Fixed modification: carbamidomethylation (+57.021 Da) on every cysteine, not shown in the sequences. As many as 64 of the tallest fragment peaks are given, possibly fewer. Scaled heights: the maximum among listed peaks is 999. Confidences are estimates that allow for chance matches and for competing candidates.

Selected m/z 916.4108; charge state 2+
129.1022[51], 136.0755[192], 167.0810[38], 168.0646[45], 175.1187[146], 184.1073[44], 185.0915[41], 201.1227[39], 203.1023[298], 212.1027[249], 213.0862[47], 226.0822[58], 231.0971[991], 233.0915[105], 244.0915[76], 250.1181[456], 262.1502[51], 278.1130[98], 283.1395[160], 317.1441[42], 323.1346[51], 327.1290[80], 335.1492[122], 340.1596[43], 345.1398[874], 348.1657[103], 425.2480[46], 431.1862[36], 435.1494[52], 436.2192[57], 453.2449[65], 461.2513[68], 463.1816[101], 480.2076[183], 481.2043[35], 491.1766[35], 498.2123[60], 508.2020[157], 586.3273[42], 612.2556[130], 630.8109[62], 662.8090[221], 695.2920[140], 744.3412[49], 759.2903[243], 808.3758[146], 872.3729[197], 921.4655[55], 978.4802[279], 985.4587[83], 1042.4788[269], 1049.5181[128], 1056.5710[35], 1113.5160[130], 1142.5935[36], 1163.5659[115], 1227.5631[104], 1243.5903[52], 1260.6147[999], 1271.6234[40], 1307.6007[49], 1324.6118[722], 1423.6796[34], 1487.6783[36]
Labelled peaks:
175.12	y1
335.15	y2
498.21	y3
612.26	y4
759.29	y5
872.37	y6
985.46	y7
1042.48	y8
1113.52	y9
1227.56	y10
1324.61	y11
662.81	y11²⁺
1487.68	y12
744.34	y12²⁺
231.10	b2
345.14	b3
508.20	b4
695.29	y5-CH4SO
808.38	y6-CH4SO
921.47	y7-CH4SO
978.48	y8-CH4SO
1049.52	y9-CH4SO
1163.57	y10-CH4SO
1260.61	y11-CH4SO
630.81	y11-CH4SO²⁺
1423.68	y12-CH4SO
213.09	b2-H2O
327.13	b3-H2O
491.18	b4-NH3
203.10	a2
317.14	a3
480.21	a4
184.11	internal PN-CO
212.10	internal PN
226.08	internal EN-H2O
244.09	internal EN
250.12	internal NY-CO
278.11	internal NY
283.14	internal PNA
340.16	internal PNAG
453.24	internal PNAGL
136.08	Y immonium
Likeliest peptide: TENYPNAGLIM(ox)NYCR (confidence 99%)
Molecular formula: C77H118N22O26S2; Theoretical neutral mass: 1830.8029 Da; Error: +2.3 ppm; Share of listed intensity explained: 88%; Protein's organism: Homo sapiens; Neutral mass: 1830.807 Da; Residues the ladder does not order: T1-E2

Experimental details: The sample was sourced from Homo sapiens. Experimental condition: material: urine; clinical group: healthy; extract: protein fraction (ultrafiltration retentate, digested); fraction: fraction 3-5; method: LC-MS/MS, Q Exactive. These are HCD spectra.